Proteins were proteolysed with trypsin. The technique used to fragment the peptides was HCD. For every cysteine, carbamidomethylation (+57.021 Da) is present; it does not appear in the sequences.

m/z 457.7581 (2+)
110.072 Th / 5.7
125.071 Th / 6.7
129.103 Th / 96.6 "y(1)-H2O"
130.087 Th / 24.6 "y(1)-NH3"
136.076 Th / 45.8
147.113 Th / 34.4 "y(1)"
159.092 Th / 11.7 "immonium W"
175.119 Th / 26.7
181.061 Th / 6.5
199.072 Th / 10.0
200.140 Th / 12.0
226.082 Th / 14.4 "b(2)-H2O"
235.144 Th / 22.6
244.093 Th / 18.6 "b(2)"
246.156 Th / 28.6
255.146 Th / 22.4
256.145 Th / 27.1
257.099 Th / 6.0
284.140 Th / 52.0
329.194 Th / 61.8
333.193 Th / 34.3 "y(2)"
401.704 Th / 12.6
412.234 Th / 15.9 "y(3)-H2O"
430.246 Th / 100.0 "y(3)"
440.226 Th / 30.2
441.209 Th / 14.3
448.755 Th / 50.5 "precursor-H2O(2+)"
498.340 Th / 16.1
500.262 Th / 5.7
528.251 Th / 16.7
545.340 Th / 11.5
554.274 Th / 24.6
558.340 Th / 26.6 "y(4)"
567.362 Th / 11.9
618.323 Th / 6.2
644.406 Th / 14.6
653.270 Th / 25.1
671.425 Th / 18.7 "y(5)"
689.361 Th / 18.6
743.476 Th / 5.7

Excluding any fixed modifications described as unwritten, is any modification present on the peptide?
None to report.

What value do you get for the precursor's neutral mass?
Taking the proton mass 1.00728 off the m/z and then multiplying by 2 gives 913.502 Da.

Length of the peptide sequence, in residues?
Length: 7 residues.

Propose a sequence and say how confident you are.
- ENLKPWK (almost certain)

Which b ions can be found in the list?
b2.

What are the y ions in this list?
y1, y2, y3, y4 and y5.

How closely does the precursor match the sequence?
Calculated m/z: 457.7584; error: -0.6 ppm.

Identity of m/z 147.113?
The ion observed at m/z 147.113 is y(1). It represents the last residue (K), charge 1+.